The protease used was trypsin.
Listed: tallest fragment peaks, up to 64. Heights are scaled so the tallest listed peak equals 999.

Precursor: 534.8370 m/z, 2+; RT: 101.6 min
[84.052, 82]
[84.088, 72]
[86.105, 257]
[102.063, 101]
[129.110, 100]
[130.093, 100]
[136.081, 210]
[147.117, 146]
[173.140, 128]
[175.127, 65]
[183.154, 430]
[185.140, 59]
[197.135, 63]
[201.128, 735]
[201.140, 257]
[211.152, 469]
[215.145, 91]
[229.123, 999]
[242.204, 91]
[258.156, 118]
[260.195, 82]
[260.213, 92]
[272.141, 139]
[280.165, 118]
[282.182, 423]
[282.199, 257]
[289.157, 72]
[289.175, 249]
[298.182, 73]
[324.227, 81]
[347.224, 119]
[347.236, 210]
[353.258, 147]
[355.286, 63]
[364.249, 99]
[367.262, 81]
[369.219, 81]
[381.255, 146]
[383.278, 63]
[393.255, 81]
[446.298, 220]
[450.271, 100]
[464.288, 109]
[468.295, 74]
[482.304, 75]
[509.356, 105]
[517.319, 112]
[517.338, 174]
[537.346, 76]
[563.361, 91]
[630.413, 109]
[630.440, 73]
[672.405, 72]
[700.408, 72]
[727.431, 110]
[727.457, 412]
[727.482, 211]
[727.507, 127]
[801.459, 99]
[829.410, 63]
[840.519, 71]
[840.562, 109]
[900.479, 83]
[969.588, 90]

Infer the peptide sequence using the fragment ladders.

From precursor m/z 534.8370 and charge 2+, the neutral mass comes to 1067.659 Da.

y series (read from the C-terminus; start 19.018, water plus a proton):
y1 147.117: +128.099 = K
y2 260.195: +113.078 = L/I
y3 347.224: +87.029 = S
y4 446.298: +99.074 = V
y5 517.338: +71.040 = A
y6 630.413: +113.075 = L/I
y7 727.482: +97.069 = P
y8 840.562: +113.080 = L/I
y9 969.588: +129.026 = E
End of the y ladder to MH+: 99.08 = V

The spectrum matches VELPLAVSLK, whose calculated mass is 1067.659 Da. The steps do not tell L from I, so the letters chosen there are not shown by the ladders.

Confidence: 99%
Interpreted peaks: y1 at 147.117, a2 at 201.128, b2 at 229.123, y2 at 260.195, int(PLA) at 282.182, int(LPL) at 324.227, y3 at 347.224, y7++ at 364.249, int(PLAV) at 381.255, y4 at 446.298, y5 at 517.338, y6 at 630.413, y7 at 727.482, y8 at 840.562, y9 at 969.588